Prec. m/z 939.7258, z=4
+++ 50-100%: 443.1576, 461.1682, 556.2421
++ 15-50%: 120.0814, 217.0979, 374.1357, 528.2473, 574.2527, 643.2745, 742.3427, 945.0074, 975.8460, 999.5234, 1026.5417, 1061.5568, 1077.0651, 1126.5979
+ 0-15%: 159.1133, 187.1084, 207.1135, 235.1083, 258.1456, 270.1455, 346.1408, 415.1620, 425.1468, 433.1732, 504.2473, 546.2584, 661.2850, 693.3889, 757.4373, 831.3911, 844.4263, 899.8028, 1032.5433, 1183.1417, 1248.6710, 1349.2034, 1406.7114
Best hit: [-17.0265]-QDFSLSVALDGGSMLVTYPYDKPVQTVENKETLK (prob. 0.90)
Theoretical neutral mass: 3754.8652 Da
Precursor mass error: +2.4 ppm
Explained intensity: 94%
Cleavages seen: 16 of 33
Neutral mass: 3754.874 Da
Annotation:
* 120.0814 = imm(F)
* 159.1133 = int. SV-CO
* 187.1084 = int. SV
* 207.1135 = int. FS-CO
* 217.0979 = int. FS-H2O
* 235.1083 = int. FS
* 258.1456 = int. KE
* 346.1408 = a3
* 374.1357 = b3
* 433.1732 = a4
* 443.1576 = b4-H2O
* 461.1682 = b4
* 504.2473 = int. PYDK
* 546.2584 = a5
* 556.2421 = b5-H2O
* 574.2527 = b5
* 643.2745 = b6-H2O
* 661.2850 = b6
* 693.3889 = y12++
* 742.3427 = b7-H2O
* 757.4373 = y13++
* 831.3911 = b8
* 899.8028 = y24+++
* 945.0074 = y16++
* 975.8460 = y26+++
* 999.5234 = y27+++
* 1026.5417 = y17++
* 1032.5433 = y28+++
* 1061.5568 = y29+++
* 1077.0651 = y18++
* 1126.5979 = y19++
* 1183.1417 = y20++
* 1248.6710 = y21++
* 1349.2034 = y24++
* 1406.7114 = y25++

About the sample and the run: Species: Homo sapiens. Proteolytic enzyme: trypsin. Fragmentation = HCD.